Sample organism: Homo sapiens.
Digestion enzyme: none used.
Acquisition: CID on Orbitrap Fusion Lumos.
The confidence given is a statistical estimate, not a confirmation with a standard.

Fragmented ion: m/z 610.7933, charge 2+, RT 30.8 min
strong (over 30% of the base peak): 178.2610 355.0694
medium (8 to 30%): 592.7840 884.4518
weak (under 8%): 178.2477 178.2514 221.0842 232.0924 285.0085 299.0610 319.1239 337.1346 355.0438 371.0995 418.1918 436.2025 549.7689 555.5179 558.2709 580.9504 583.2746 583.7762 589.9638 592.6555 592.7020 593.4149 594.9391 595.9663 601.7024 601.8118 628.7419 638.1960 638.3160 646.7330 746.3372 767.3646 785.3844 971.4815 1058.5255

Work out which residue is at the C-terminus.
Serine, symbol S.

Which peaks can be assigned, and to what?
232.09 is y3-H2O, 319.12 is y4-H2O, 337.13 is y4, 418.19 is y5-H2O, 436.20 is y5, 549.77 is b11-NH3(2+), 558.27 is b11(2+), 583.27 is y6, 638.32 is b6, 746.34 is y7, 767.36 is b7-H2O, 785.38 is b7, 884.45 is b8, 971.48 is b9, 1058.53 is b10

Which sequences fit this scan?
GTTSKYFVSSGS
Certainty: 99%

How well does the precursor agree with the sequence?
The theoretical value, m/z 610.7933, yields a relative error of 0.0 ppm.